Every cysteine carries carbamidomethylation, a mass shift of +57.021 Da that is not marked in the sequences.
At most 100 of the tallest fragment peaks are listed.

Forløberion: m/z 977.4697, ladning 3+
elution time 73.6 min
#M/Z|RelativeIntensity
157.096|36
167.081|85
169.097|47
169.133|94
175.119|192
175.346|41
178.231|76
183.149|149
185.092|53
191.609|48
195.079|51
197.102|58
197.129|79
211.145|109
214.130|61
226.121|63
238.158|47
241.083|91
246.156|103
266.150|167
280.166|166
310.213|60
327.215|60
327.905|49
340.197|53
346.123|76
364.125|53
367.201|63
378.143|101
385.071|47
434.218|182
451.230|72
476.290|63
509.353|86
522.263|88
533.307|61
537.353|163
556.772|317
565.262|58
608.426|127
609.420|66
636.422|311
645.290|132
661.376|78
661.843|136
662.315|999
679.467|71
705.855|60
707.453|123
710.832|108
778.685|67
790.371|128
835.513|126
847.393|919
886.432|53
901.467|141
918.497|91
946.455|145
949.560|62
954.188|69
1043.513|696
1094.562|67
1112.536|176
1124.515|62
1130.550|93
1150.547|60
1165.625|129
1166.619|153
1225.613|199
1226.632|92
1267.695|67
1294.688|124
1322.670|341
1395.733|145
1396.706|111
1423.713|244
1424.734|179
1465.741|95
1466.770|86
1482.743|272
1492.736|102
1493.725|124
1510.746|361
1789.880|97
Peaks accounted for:
- int(VG), 157.10
- int(SP-H2O), 167.08
- int(PV-CO), 169.13
- y1, 175.12
- int(IP-CO), 183.15
- int(SP), 185.09
- b2-NH3, 197.10
- int(PV), 197.13
- int(IP), 211.15
- b2, 214.13
- int(QP), 226.12
- y2, 246.16
- int(PIV), 310.21
- b3, 327.22
- int(SEE), 346.12
- int(S[+79.9663]PV), 364.13
- int(PLS[+79.9663]), 378.14
- y4, 434.22
- a5, 509.35
- y10^2, 522.26
- b5, 537.35
- y11-H3PO4^2, 556.77
- y5, 565.26
- a6, 608.43
- b6, 636.42
- y6-NH3, 645.29
- y13-H3PO4^2, 661.84
- y6, 662.32
- a7, 679.47
- b7, 707.45
- y13^2, 710.83
- y7, 790.37
- b8, 835.51
- y8, 847.39
- y9, 946.46
- b9, 949.56
- y10, 1043.51
- y11-H3PO4, 1112.54
- b11, 1165.63
- b11 isotope, 1166.62
- y12-H3PO4, 1225.61
- b12, 1294.69
- y13-H3PO4, 1322.67
- a13, 1395.73
- b13, 1423.71
- b14-H2O, 1492.74
- b14-NH3, 1493.73
- b14, 1510.75
- b17-H3PO4, 1789.88
Possible peptides:
- GRIPIVAQNSEEESPLS[+79.9663]PVGQPMGMAR 0.99
Modifications: phosphorylation on S17; Theoretical neutral mass: 2929.3827 Da; Precursor error: +1.5 ppm; Matched intensity: 74%; Bond coverage: 20 of 26; Source protein: Protein piccolo (Pclo, Q9QYX7); Residues whose order the peaks leave open: G1-R2, P4-I5, S10-E11, P15-S17, G24-M25

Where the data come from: Taxonomy: Mus musculus. Sample details: strain: C57; material: sensorimotor cortex homogenate; treatment: monomeric alpha-synuclein (control); time: 3 months post-injection; extract: phosphopeptide enrichment (PolyMAC). The digesting enzyme was trypsin. Instrument: Orbitrap Fusion Lumos (fragmentation by HCD).